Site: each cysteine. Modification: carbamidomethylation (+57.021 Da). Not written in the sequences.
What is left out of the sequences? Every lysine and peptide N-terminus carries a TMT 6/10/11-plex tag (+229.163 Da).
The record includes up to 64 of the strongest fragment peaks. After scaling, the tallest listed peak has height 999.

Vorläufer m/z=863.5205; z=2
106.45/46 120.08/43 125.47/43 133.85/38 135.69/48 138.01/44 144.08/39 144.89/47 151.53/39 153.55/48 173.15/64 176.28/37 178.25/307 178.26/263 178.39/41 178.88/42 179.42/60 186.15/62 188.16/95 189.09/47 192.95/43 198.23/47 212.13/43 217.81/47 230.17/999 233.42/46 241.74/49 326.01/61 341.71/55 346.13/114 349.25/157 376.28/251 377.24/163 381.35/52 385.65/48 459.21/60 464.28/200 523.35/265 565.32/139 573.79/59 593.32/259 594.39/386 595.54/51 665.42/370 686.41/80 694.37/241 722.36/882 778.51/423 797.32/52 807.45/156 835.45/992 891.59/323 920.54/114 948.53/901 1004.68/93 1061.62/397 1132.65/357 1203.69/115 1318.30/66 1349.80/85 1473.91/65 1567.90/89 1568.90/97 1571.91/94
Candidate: FSEELILAAFK
Reliability: firm, 99%
PTMs: only the fixed ones | Monoisotopic mass: 1725.0119 Da | Mass error: +8.4 ppm | Cleavages seen: 10 of 10 | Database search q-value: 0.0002 | Protein match: Primosome, DnaD subunit (Dhaf_2786, B8FX91) | Organism: Desulfitobacterium hafniense | Measured neutral mass: 1725.026 Da
Assignments: 120.08 F immonium, 230.17 intact tag, 346.13 int(SEE), 349.25 a1, 376.28 y1, 377.24 b1, 459.21 int(SEEL), 464.28 b2, 523.35 y2, 565.32 a3, 593.32 b3, 594.39 y3, 665.42 y4, 694.37 a4, 722.36 b4, 778.51 y5, 807.45 a5, 835.45 b5, 891.59 y6, 920.54 a6, 948.53 b6, 1004.68 y7, 1061.62 b7, 1132.65 b8, 1203.69 b9, 1349.80 y10

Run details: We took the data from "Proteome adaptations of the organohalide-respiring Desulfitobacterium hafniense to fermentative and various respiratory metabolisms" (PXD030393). This one is from Desulfitobacterium hafniense DCB-2. Conditions of this sample: strain: DCB-2; material: cells; extract: OFF-Gel peptide fraction; fraction: 02. Protease for the digest: trypsin. Fragment spectra were generated by HCD and measured on Orbitrap Fusion Lumos.